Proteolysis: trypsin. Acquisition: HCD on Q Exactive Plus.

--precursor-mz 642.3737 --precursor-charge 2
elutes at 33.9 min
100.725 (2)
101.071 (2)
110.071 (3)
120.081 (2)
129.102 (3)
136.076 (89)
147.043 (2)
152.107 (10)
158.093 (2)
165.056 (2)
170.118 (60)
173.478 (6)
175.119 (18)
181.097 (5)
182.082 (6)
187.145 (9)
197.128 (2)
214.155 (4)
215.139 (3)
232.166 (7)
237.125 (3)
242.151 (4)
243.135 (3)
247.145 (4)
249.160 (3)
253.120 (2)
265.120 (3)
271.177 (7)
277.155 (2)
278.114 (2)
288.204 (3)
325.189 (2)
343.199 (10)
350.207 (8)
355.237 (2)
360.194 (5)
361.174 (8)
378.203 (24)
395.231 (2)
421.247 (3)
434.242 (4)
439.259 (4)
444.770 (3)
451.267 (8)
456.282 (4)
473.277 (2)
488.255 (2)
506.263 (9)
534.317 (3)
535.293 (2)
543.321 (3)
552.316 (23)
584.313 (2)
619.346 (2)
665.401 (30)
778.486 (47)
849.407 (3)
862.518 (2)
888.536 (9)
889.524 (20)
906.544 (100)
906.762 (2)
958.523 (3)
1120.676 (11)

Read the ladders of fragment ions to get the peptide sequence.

Charge 2+ and m/z 642.3737 put the neutral mass of the precursor at 1282.733 Da.

y ladder, read from the C-terminal end, beginning with water plus a proton (19.018):
y1 175.119: +156.101 = R
y2 288.204: +113.085 = L/I
y3 451.267: +163.063 = Y
y4 552.316: +101.049 = T
y5 665.401: +113.085 = L/I
y6 778.486: +113.085 = L/I
y7 906.544: +128.058 = Q
y(n) 1120.676: +214.132 = a gap, perhaps L/I + T
Beyond the last y ion, up to the whole peptide (MH+): 163.06 = Y

The b ions, taken from the N-terminus, build up from a proton (1.007):
b(n) 378.203: +377.196 = a gap (residues unknown)
b(n) 506.263: +128.060 = Q
b(n) 619.346: +113.083 = L/I

Combined: Y[214.132]QLLTYLR. These steps give only the mass of each gap. I and L are not distinguished.

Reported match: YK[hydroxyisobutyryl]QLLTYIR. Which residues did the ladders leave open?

- K[hydroxyisobutyryl]: calculated 214.132, observed 214.132
Peptide mass: 1282.729 Da (calculated).

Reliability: 0.90
Identified fragments:
906.544 y7
136.076 imm. Y
778.486 y6
665.401 y5
378.203 b2
552.316 y4
889.524 y7-NH3
175.119 y1
1120.676 y8
343.199 internal K[hydroxyisobutyryl]Q
187.145 internal LT-CO
506.263 b3
888.536 y7-H2O
350.207 a2
451.267 y3
361.174 b2-NH3
271.177 y2-NH3
360.194 b2-H2O
456.282 internal K[hydroxyisobutyryl]QL
214.155 internal QL-CO
242.151 internal QL
434.242 y3-NH3
215.139 internal LT
288.204 y2
249.160 internal YI-CO
444.770 y7-H2O++
265.120 internal TY
237.125 internal TY-CO
488.255 b3-H2O
355.237 internal QLL
535.293 y4-NH3
197.128 internal LT-H2O
277.155 internal YI
101.071 imm. Q
158.093 y1-NH3
619.346 b4